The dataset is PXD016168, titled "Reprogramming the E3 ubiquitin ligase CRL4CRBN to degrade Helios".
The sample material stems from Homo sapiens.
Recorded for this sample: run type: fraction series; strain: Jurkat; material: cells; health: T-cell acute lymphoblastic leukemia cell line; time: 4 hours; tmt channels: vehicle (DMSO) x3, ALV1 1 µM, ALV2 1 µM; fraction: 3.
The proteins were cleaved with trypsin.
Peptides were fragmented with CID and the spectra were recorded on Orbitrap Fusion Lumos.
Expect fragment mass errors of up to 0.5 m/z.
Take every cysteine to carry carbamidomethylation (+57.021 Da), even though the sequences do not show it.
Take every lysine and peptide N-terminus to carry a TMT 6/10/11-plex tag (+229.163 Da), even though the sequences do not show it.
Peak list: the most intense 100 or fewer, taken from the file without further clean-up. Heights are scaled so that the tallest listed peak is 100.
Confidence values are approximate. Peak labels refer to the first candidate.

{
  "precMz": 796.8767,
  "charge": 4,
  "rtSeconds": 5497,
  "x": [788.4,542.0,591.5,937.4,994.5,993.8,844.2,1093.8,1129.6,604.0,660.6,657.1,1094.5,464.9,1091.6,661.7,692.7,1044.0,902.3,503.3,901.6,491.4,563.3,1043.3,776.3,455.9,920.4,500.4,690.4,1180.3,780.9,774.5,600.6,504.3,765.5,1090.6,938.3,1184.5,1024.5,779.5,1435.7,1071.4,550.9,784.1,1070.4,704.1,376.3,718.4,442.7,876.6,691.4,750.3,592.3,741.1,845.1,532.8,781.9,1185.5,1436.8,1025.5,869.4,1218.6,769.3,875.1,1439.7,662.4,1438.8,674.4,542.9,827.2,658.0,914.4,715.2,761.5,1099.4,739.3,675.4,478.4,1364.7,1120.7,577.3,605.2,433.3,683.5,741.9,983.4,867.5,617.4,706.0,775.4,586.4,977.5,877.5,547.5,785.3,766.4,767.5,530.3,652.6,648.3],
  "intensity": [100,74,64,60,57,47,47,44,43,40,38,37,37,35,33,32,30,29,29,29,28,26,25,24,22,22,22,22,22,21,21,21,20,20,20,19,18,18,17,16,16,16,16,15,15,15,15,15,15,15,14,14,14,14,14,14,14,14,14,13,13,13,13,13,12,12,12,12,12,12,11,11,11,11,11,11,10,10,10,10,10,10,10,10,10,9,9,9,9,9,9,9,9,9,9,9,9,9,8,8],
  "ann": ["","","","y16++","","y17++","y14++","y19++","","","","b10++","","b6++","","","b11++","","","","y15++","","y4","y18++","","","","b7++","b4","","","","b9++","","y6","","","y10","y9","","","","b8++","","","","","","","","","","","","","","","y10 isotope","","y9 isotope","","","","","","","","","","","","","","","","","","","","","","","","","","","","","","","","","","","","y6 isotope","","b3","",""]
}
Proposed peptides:
#1 NSVCHTATVIAN[+0.9840]SFMHCGTTSDQFLR [toss-up, 45%]
#2 NSVCHTATVIANSFMHCGTTSDQ[+0.9840]FLR [long shot, 20%]
#3 something unlisted [long shot, 35%]
Observed mass: 3183.478 Da